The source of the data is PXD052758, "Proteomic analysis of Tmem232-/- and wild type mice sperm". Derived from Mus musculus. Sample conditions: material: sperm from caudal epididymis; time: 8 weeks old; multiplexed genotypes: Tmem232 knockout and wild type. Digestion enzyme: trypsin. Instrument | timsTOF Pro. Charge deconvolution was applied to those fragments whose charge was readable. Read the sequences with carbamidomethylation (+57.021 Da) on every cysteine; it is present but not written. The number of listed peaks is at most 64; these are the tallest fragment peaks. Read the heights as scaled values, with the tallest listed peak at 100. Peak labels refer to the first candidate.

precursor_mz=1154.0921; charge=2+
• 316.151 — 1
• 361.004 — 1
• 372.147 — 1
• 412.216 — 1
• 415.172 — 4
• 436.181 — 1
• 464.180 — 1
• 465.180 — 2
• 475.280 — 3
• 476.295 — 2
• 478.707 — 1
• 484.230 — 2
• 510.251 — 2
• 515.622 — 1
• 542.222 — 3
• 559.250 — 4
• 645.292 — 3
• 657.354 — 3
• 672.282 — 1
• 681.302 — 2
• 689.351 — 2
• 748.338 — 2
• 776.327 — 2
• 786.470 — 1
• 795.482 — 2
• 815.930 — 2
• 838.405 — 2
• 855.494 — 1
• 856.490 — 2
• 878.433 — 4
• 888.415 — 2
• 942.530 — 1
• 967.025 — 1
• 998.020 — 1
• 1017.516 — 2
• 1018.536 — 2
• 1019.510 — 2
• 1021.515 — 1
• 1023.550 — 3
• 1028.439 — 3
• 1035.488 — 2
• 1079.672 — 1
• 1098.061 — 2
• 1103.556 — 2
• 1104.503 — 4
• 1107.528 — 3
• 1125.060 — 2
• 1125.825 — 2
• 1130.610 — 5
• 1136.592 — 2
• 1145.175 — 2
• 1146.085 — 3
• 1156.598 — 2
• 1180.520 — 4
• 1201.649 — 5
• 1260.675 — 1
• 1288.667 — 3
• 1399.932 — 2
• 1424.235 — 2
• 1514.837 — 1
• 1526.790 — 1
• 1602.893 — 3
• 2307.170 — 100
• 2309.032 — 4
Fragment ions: 475.280 (y4), 1017.516 (y9), 1130.610 (y10 +I), 1201.649 (y11 +A), 1288.667 (y12 +S), 1514.837 (y14 +LI), 1023.550 (y19++), 464.180 (b4), 1019.510 (b9), 559.250 (b5-H2O), 888.415 (b8-H2O), 2307.170 (p)
Peptide candidates:
1. NFDSLESLISAIQGDIEEAKK (good, 90%)
Elemental formula: C100H163N25O37; Theoretical neutral mass: 2306.1642 Da; Precursor error: +2.4 ppm; Backbone bonds with an ion: 8 of 20; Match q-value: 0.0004; Organism: Mus musculus; Precursor neutral mass: 2306.170 Da; Residues whose order the peaks leave open: N1-F2, D3-S4, L5-S7, Q13-E17, E18-K21